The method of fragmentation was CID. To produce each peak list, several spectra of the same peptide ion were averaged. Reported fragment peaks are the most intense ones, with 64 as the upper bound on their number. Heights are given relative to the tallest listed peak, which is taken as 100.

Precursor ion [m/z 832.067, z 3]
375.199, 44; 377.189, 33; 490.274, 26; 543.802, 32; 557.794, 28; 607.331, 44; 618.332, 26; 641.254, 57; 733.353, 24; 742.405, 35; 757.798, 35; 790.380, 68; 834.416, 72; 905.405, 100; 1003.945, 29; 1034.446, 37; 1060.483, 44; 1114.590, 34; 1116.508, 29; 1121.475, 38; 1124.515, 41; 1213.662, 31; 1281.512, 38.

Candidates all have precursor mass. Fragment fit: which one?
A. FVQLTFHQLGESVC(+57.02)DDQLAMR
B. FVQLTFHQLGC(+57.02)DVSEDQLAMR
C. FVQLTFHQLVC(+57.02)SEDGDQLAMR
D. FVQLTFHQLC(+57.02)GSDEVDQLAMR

C, i.e. FVQLTFHQLVC(+57.02)SEDGDQLAMR. Match counts for b and y ions: 10 for A, 10 for B, 18 for C and 10 for D.

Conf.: very strong, 99%
Assignments: 377.189 [y3]; 490.274 [y4]; 618.332 [y5]; 733.353 [y6]; 790.380 [y7]; 905.405 [y8]; 1034.446 [y9]; 1121.475 [y10]; 1281.512 [y11]; 641.254 [y11++]; 1003.945 [y17++]; 1060.483 [y18++]; 1124.515 [y19++]; 375.199 [b3]; 1114.590 [b9]; 557.794 [b9++]; 1213.662 [b10]; 607.331 [b10++]